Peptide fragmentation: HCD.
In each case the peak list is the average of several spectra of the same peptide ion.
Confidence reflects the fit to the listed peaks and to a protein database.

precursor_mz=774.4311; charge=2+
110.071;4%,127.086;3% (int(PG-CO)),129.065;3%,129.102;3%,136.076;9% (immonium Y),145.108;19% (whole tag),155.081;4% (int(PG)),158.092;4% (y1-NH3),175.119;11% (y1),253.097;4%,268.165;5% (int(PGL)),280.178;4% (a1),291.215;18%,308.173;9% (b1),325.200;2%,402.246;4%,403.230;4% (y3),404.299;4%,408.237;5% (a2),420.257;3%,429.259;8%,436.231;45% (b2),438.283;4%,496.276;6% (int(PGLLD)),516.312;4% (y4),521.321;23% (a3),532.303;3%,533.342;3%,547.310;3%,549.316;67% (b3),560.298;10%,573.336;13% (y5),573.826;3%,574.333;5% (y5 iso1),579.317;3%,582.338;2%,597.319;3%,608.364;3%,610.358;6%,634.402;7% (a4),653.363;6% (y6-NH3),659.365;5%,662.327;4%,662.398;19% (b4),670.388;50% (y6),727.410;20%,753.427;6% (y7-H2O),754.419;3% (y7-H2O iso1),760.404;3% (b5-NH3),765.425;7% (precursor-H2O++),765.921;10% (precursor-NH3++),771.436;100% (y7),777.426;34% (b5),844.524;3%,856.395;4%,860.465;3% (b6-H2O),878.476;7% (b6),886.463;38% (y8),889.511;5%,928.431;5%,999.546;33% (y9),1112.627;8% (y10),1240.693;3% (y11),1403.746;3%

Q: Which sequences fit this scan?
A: (+144.10)-YQIIDTPGLLDR
Reliability: 99%
Other possibilities: none

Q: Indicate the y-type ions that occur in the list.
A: y1, y3, y4, y5, y6, y7, y8, y9, y10 and y11.